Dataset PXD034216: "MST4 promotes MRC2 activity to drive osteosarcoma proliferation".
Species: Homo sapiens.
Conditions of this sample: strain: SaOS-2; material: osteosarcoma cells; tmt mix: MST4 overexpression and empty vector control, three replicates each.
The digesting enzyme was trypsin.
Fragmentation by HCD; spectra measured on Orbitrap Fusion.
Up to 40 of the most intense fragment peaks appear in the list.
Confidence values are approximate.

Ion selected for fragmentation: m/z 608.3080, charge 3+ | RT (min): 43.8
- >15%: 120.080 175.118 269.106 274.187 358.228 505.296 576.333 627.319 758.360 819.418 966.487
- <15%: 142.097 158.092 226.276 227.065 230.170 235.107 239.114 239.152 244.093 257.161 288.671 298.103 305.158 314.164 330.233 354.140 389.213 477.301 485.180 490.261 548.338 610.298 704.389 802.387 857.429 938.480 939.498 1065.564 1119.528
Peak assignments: y1 (175.12), y2 (274.19), y3 (389.21), y4 (490.26), y5 (627.32), y5(2+) (314.16), y6 (758.36), y7 (857.43), y9 (1119.53), b1 (358.23), b2 (505.30), b3 (576.33), b4 (704.39), b5 (819.42), b6 (966.49), b7 (1065.56), y1-NH3 (158.09), y2-NH3 (257.16), y5-NH3 (610.30), y5-H2O(2+) (305.16), b5-NH3 (802.39), a1 (330.23), a2 (477.30), a3 (548.34), int. HT (239.11), int. QD (244.09), int. MH (269.11), int. HTD (354.14), int. MHTD (485.18), F immonium (120.08), intact tag (230.17)
Proposed sequence: (+229.16)-QFAQDFVMHTDVR (very high, 99%)
PTMs: a TMT 6/10/11-plex tag on the N-terminus | Calculated monoisotopic mass: 1821.9035 Da | Precursor error: -0.7 ppm | Share of listed intensity explained: 93% | Bond coverage: 12 of 12 | Protein: Protein arginine N-methyltransferase 3 (PRMT3, O60678) | Location: 188-200 | Species: Homo sapiens | Neutral mass: 1821.902 Da